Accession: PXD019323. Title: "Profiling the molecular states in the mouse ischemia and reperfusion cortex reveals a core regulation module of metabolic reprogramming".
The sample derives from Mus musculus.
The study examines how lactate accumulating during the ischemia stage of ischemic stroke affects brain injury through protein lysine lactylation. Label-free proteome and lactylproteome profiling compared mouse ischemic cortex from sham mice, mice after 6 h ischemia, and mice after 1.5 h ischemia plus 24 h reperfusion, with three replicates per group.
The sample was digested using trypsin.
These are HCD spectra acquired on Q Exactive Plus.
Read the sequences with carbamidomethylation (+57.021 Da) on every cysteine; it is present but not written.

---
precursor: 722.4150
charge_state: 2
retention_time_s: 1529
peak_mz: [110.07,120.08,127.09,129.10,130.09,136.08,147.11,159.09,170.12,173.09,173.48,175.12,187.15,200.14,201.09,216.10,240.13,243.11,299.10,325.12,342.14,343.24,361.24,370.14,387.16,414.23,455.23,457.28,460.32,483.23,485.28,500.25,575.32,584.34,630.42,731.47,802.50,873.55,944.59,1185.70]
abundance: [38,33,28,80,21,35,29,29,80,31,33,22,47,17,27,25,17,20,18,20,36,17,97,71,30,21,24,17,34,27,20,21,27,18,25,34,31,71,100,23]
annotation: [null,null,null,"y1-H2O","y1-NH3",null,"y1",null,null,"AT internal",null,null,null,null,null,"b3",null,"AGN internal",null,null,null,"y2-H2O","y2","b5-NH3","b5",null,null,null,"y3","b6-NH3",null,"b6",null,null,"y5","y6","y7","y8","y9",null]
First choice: SGAGNIAAATGLVK[+86.0368]K [0.90]
Mods: hydroxyisobutyrylation on K14
Elemental formula: C62H110N18O21
Mass error: +4.3 ppm
Matched intensity: 55%
Bonds covered: 10 of 14
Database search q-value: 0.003
From protein: Beta-synuclein (Sncb, Q91ZZ3)
Specificity: one end was not made by the enzyme